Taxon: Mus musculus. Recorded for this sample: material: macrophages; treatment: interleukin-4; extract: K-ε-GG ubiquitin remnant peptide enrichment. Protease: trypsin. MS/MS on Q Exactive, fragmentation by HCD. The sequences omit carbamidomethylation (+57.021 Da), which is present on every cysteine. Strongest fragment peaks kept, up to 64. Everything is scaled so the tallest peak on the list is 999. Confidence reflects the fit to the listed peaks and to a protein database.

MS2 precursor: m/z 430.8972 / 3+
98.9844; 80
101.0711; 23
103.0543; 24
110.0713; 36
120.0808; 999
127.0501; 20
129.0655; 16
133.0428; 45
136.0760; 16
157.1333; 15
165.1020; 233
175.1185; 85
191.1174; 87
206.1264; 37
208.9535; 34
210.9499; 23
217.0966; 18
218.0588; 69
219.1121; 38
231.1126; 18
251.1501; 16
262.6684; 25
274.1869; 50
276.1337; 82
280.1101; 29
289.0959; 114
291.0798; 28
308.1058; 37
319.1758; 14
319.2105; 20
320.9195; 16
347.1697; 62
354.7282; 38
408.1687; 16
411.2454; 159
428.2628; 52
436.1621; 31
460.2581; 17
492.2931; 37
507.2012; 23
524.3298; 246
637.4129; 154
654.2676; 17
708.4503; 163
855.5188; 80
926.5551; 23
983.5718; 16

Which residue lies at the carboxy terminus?
Arginine (R).

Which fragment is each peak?
101.07: internal GA-CO
110.07: Imm-H
120.08: Imm-F
129.07: internal GA
133.04: Imm-C(cam)
175.12: y1
191.12: internal AF-CO
206.13: y3^2+
218.06: internal CG
219.11: internal AF
251.15: internal LH
262.67: y4^2+
274.19: y2
276.13: internal GAF
280.11: a2
289.10: internal CGA
308.11: b2
319.21: y5^2+
347.17: internal GAFA
354.73: y6^2+
408.17: a4
411.25: y3
428.26: y7^2+
436.16: b4
492.29: y9^2+
524.33: y4
637.41: y5
654.27: b6
708.45: y6
855.52: y7
926.56: y8
983.57: y9

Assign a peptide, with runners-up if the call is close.
- FCGAFAILHVR 99%

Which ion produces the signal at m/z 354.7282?
Ion y6^2+ is the peak at m/z 354.7282: the last 6 residues (AILHVR), charge 2+.

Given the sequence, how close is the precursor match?
The calculated m/z comes out at 430.8974, for an error of -0.4 ppm.

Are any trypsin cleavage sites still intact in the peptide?
None present.